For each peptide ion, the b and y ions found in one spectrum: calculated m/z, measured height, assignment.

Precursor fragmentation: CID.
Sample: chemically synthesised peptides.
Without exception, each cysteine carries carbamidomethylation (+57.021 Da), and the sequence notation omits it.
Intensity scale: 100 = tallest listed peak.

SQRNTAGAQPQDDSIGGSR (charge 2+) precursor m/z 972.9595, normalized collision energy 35
(372.199, 3) "b(3)",(376.194, 3) "y(4)",(457.726, 1) "b(9)^2",(486.242, 2) "b(4)",(489.278, 2) "y(5)",
(516.241, 1) "y(10)^2",(570.281, 2) "b(11)^2",(576.310, 100) "y(6)",(587.290, 3) "b(5)",(658.327, 4) "b(6)",
(691.337, 88) "y(7)",(715.348, 3) "b(7)",(786.385, 6) "b(8)",(787.364, 3) "y(16)^2",(806.364, 5) "y(8)",
(842.388, 1) "b(17)^2",(865.414, 9) "y(17)^2",(885.904, 2) "b(18)^2",(914.444, 29) "b(9)",(929.444, 2) "y(18)^2",
(934.422, 2) "y(9)",(1011.497, 2) "b(10)",(1031.475, 35) "y(10)",(1139.555, 5) "b(11)",(1159.534, 3) "y(11)",
(1230.571, 3) "y(12)",(1254.582, 94) "b(12)",(1287.592, 12) "y(13)",(1358.630, 6) "y(14)",(1369.609, 90) "b(13)",
(1456.641, 3) "b(14)",(1459.677, 4) "y(15)",(1569.725, 3) "b(15)",(1573.720, 4) "y(16)",(1770.800, 3) "b(18)"

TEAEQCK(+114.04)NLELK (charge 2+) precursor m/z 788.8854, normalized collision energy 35
(231.098, 4) "b(2)",(260.197, 15) "y(2)",(302.135, 7) "b(3)",(389.239, 12) "y(3)",(431.177, 8) "b(4)",
(502.324, 12) "y(4)",(538.227, 2) "b(8)^2",(559.236, 6) "b(5)",(573.800, 8) "y(8)^2",(616.366, 29) "y(5)",
(638.322, 7) "y(9)^2",(659.291, 4) "b(10)^2",(673.840, 100) "y(10)^2",(715.833, 3) "b(11)^2",(719.266, 6) "b(6)",
(738.362, 3) "y(11)^2",(858.504, 23) "y(6)",(961.404, 12) "b(7)",(1018.535, 42) "y(7)",(1075.447, 7) "b(8)",
(1146.594, 26) "y(8)",(1188.531, 14) "b(9)",(1275.636, 9) "y(9)",(1317.574, 22) "b(10)",(1346.673, 9) "y(10)",
(1430.658, 14) "b(11)"

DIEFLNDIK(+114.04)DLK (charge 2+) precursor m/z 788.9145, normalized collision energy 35
(229.118, 5) "b(2)",(260.197, 10) "y(2)",(358.161, 23) "b(3)",(375.224, 22) "y(3)",(480.261, 1) "y(7)^2",
(505.229, 33) "b(4)",(536.803, 3) "y(8)^2",(601.806, 5) "b(9)^2",(610.338, 22) "y(9)^2",(617.362, 33) "y(4)",
(618.313, 25) "b(5)",(674.859, 39) "y(10)^2",(730.446, 20) "y(5)",(731.401, 33) "y(11)^2",(732.356, 12) "b(6)",
(845.473, 30) "y(6)",(847.383, 9) "b(7)",(959.516, 100) "y(7)",(960.467, 38) "b(8)",(1072.600, 52) "y(8)",
(1202.605, 16) "b(9)",(1219.668, 37) "y(9)",(1317.632, 18) "b(10)",(1348.711, 7) "y(10)",(1430.716, 16) "b(11)"

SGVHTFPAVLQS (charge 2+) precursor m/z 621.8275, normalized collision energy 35
(234.108, 8) "y(2)",(347.193, 16) "y(3)",(381.188, 1) "b(4)",(446.261, 3) "y(4)",(448.735, 15) "b(9)^2",
(482.236, 3) "b(5)",(505.277, 56) "b(10)^2",(569.306, 100) "b(11)^2",(578.311, 2) "y(11)^2",(614.351, 11) "y(6)",
(629.304, 7) "b(6)",(797.394, 9) "b(8)",(896.462, 78) "b(9)",(1009.547, 32) "b(10)"

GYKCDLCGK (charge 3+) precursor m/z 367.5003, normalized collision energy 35
(147.113, 6) "y(1)",(182.586, 3) "y(3)^2",(204.134, 8) "y(2)",(221.092, 12) "b(2)",(239.128, 4) "y(4)^2",
(255.112, 3) "b(4)^2",(312.626, 12) "b(5)^2",(364.165, 2) "y(3)",(376.657, 3) "y(6)^2",(440.704, 100) "y(7)^2",
(449.183, 3) "b(7)^2",(477.249, 13) "y(4)",(509.218, 2) "b(4)",(522.236, 7) "y(8)^2",(592.276, 4) "y(5)",
(624.245, 9) "b(5)",(737.329, 2) "b(6)",(752.307, 2) "y(6)"

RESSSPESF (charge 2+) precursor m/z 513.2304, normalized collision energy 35
(166.086, 32) "y(1)",(253.118, 63) "y(2)",(286.151, 3) "b(2)",(373.183, 4) "b(3)",(382.161, 2) "y(3)",
(387.175, 4) "b(7)^2",(430.691, 73) "b(8)^2",(460.215, 7) "b(4)",(479.214, 76) "y(4)",(547.247, 88) "b(5)",
(566.246, 8) "y(5)",(644.300, 2) "b(6)",(653.278, 1) "y(6)",(740.310, 2) "y(7)",(773.342, 100) "b(7)",
(860.374, 83) "b(8)"

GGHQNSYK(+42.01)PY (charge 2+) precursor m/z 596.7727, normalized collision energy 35
(279.134, 62) "y(2)",(449.239, 11) "y(3)",(457.709, 2) "b(8)^2",(494.211, 1) "b(5)",(506.236, 6) "b(9)^2",
(581.243, 1) "b(6)",(744.306, 8) "b(7)",(914.411, 100) "b(8)"

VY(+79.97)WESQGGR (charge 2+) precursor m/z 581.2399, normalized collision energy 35
(175.119, 2) "y(1)",(232.140, 2) "y(2)",(289.162, 16) "y(3)",(317.151, 1) "y(6)^2",(343.105, 58) "b(2)",
(410.191, 2) "y(7)^2",(417.220, 11) "y(4)",(504.252, 39) "y(5)",(529.185, 22) "b(3)",(531.706, 6) "y(8)^2",
(633.295, 23) "y(6)",(658.227, 24) "b(4)",(745.259, 4) "b(5)",(819.374, 100) "y(7)",(873.318, 8) "b(6)",
(930.339, 3) "b(7)",(987.361, 2) "b(8)",(1062.404, 10) "y(8)"

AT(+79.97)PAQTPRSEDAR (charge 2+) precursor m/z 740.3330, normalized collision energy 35
(246.156, 10) "y(2)",(361.183, 1) "y(3)",(466.233, 1) "y(8)^2",(530.263, 2) "y(9)^2",(614.307, 100) "y(11)^2",
(830.411, 2) "y(7)",(931.459, 2) "y(8)",(1234.510, 6) "b(11)"

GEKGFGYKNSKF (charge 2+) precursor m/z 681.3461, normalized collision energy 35
(294.181, 3) "y(2)",(315.166, 2) "b(3)",(372.188, 4) "b(4)",(381.213, 3) "y(3)",(422.222, 1) "y(7)^2",
(434.222, 1) "b(8)^2",(491.243, 3) "b(9)^2",(495.256, 6) "y(4)",(519.256, 9) "b(5)",(524.267, 6) "y(9)^2",
(534.759, 3) "b(10)^2",(576.278, 5) "b(6)",(588.314, 43) "y(10)^2",(598.807, 100) "b(11)^2",(623.351, 7) "y(5)",
(739.341, 8) "b(7)",(786.414, 3) "y(6)",(843.436, 14) "y(7)",(867.436, 9) "b(8)",(981.479, 3) "b(9)",
(990.504, 11) "y(8)",(1047.526, 22) "y(9)",(1068.511, 7) "b(10)",(1175.621, 2) "y(10)"

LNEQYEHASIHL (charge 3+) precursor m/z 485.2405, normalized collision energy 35
(228.134, 14) "b(2)",(269.161, 4) "y(2)",(339.190, 15) "y(6)^2",(357.177, 8) "b(3)",(382.245, 1) "y(3)",
(403.711, 8) "y(7)^2",(457.704, 6) "b(7)^2",(469.277, 6) "y(4)",(540.314, 18) "y(5)",(549.272, 16) "y(9)^2",
(613.794, 62) "y(10)^2",(648.299, 3) "b(5)",(661.810, 10) "b(11)^2",(670.815, 100) "y(11)^2",(677.373, 8) "y(6)",
(806.416, 1) "y(7)",(969.479, 1) "y(8)"

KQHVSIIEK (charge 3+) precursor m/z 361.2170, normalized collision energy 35
(147.113, 50) "y(1)",(247.148, 30) "b(4)^2",(276.155, 20) "y(2)",(290.664, 40) "b(5)^2",(344.716, 80) "y(6)^2",
(347.206, 30) "b(6)^2",(389.239, 70) "y(3)",(394.220, 90) "b(3)",(403.748, 20) "b(7)^2",(468.269, 60) "b(8)^2",
(477.274, 30) "y(8)^2",(502.324, 80) "y(4)",(589.356, 100) "y(5)"

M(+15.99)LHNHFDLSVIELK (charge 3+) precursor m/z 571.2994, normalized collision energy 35
(199.596, 1) "b(3)^2",(260.197, 36) "y(2)",(261.127, 9) "b(2)",(325.147, 13) "b(5)^2",(344.716, 2) "y(6)^2",
(389.239, 6) "y(3)",(398.186, 4) "b(3)",(398.682, 24) "b(6)^2",(401.258, 3) "y(7)^2",(456.195, 90) "b(7)^2",
(502.324, 25) "y(4)",(512.229, 39) "b(4)",(532.305, 13) "y(9)^2",(556.253, 31) "b(9)^2",(601.392, 30) "y(5)",
(605.787, 26) "b(10)^2",(649.287, 37) "b(5)",(657.856, 20) "y(11)^2",(662.329, 24) "b(11)^2",(688.424, 63) "y(6)",
(726.386, 100) "y(12)^2",(782.928, 13) "y(13)^2",(796.356, 3) "b(6)",(801.508, 38) "y(7)",(911.383, 6) "b(7)",
(916.535, 44) "y(8)",(1024.467, 4) "b(8)",(1063.603, 7) "y(9)",(1111.499, 2) "b(9)",(1200.662, 2) "y(10)",
(1210.567, 2) "b(10)"